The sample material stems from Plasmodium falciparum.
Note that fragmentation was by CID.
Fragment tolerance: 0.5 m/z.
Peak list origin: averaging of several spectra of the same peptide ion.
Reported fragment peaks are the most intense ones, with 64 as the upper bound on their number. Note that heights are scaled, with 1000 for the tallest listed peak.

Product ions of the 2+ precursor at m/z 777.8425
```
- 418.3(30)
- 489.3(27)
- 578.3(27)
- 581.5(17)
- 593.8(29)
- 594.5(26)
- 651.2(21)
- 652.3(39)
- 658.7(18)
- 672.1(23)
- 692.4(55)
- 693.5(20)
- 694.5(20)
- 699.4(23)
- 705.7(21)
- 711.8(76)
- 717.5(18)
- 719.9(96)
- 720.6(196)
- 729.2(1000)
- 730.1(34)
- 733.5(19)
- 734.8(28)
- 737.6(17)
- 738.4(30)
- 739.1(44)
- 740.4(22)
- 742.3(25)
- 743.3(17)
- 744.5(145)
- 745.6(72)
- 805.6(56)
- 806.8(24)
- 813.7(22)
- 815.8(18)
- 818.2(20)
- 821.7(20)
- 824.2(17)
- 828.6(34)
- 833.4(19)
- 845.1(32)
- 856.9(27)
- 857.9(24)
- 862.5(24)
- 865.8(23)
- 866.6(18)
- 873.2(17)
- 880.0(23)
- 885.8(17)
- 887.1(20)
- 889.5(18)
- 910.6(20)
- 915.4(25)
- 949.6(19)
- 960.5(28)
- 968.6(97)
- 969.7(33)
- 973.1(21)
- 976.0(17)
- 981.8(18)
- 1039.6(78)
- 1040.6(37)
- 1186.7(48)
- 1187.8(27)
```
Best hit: S[Phospho]SNFAYLNFFHK (probable, 90%) / SS[Phospho]NFAYLNFFHK (unlikely, 5%)
Molecular formula: C71H96N17O21P; Share of listed intensity explained: 51%; Order not fixed by the main ion series: S1-N3, F9-K12
Fragment ions, taking the likeliest candidate: y4+ 578.3; y5+ 692.4; y6+ 805.6; y7+ 968.6; y8+ 1039.6; y9+ 1186.7; b4-H3PO4+ 418.3; b5-H3PO4+ 489.3; b6-H3PO4+ 652.3; b8-NH3+ 960.5; parent-H3PO4++ 729.2; y5+ isotope 693.5; y7+ isotope 969.7; y8+ isotope 1040.6; y9+ isotope 1187.8